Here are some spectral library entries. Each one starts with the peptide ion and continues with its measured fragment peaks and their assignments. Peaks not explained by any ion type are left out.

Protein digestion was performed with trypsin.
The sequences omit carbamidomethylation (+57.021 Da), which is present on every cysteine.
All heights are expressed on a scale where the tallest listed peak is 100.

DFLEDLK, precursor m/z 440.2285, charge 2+
<peaks>
86.098[11] imm(L/I)
120.081[11] imm(F)
235.108[100] a2
245.077[11] int(ED)
260.196[45] y2
375.223[5] y3
382.711[5] y6^2+
486.261[5] y4-H2O
504.271[27] y4
602.246[5] b5-H2O
617.360[83] y5
620.256[11] b5
764.409[11] y6
</peaks>
How sure: 98%

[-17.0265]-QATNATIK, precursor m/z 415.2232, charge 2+
<peaks>
86.096[100] imm(L/I)
129.102[29] y1-H2O
130.086[25] y1-NH3
147.111[46] y1
183.076[16] b2
260.199[34] y2
284.127[24] b3
324.183[19] y6^2+
370.170[17] a4
398.162[56] b4
432.283[58] y4
469.203[47] b5
529.295[29] y5-NH3
546.317[34] y5
630.341[19] y6-NH3
647.378[33] y6
</peaks>
How sure: 99%

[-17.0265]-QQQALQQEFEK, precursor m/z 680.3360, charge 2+
<peaks>
84.044[67] a1
86.094[33] imm(L/I)
129.101[33] y1-H2O
130.083[33] y1-NH3
222.084[33] b2-H2O
223.071[33] b2-NH3
240.095[100] b2
340.153[33] a3
368.156[67] b3
423.212[33] y3
439.194[67] b4
552.268[33] b5
790.353[33] y6-H2O
791.373[67] b7-NH3
808.400[67] b7
921.454[67] y7
992.488[67] y8
</peaks>
How sure: 99%